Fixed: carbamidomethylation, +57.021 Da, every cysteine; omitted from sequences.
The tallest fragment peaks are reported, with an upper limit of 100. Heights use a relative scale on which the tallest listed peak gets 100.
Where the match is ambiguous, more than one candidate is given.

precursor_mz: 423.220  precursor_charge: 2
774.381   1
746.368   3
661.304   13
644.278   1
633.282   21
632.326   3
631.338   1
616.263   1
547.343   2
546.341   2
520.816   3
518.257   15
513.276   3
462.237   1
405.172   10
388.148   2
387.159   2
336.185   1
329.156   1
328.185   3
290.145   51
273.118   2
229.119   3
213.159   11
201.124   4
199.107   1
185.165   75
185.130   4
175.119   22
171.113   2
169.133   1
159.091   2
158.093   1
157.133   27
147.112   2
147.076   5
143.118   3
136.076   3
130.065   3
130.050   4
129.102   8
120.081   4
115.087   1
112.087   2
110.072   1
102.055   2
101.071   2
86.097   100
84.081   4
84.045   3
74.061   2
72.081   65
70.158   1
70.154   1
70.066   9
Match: VIDLN(+0.98)DR
Est. probability: 99%
Runners-up: none close
Intensity explained: 75%; Bond coverage: 6 of 6
Annotated peaks: 175.119 is y1, 290.145 is y2, 405.172 is y3, 518.257 is y4, 633.282 is y5, 746.368 is y6, 213.159 is b2, 328.185 is b3, 158.093 is y1-NH3, 273.118 is y2-NH3, 387.159 is y3-H2O, 388.148 is y3-NH3, 616.263 is y5-NH3, 185.165 is a2, 201.124 is int. ID-CO, 229.119 is int. ID, 72.081 is imm V, 86.097 is imm L/I, 112.087 is imm R-NH3

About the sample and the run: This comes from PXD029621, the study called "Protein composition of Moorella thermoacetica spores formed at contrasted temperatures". The analysed material came from Moorella thermoacetica ATCC 39073. Spores lysed by bead beating, proteins given a short SDS-PAGE migration and in-gel trypsin digestion; nanoLC C18 75-min gradient on a Q Exactive Plus, data-dependent HCD, label-free spectral counting. The sample: strain: ATCC 39073; material: spores; treatment: sporulation at 55 °C; medium: meat liver agar; extract: total spore protein extract. Enzymatic digestion was performed using trypsin. Measured on Exactive Plus (HCD).